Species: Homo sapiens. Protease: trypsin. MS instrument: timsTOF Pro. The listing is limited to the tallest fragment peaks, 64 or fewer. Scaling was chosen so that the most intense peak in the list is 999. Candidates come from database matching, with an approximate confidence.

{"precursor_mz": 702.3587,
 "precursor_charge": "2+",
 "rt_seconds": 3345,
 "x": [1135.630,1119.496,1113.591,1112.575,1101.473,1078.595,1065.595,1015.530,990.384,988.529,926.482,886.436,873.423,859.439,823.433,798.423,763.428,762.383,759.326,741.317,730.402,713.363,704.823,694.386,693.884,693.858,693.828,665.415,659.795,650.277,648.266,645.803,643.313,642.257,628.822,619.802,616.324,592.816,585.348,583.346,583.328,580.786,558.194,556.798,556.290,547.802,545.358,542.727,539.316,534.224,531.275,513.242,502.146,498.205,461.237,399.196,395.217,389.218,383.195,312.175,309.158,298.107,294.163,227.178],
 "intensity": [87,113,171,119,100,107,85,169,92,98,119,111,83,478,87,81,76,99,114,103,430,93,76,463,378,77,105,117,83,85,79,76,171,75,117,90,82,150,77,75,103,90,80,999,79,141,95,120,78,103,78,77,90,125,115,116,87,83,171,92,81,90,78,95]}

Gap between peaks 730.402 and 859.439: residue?
Observed 129.037, residue mass 129.043, matched to glutamate (E).

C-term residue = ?
R, arginine.

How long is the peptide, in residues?
13 amino acid residues.

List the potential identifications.
YGAPGVEFTGLHR (very high, 99%)

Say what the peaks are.
556.798	y10(2+)
859.439	y7
730.402	y6
1015.530	y9
547.802	y10-H2O(2+)
1112.575	y10
583.328	y5
713.363	y6-NH3
312.175	y2

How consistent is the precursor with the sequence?
Against the calculated m/z of 702.3570, the error is +2.5 ppm.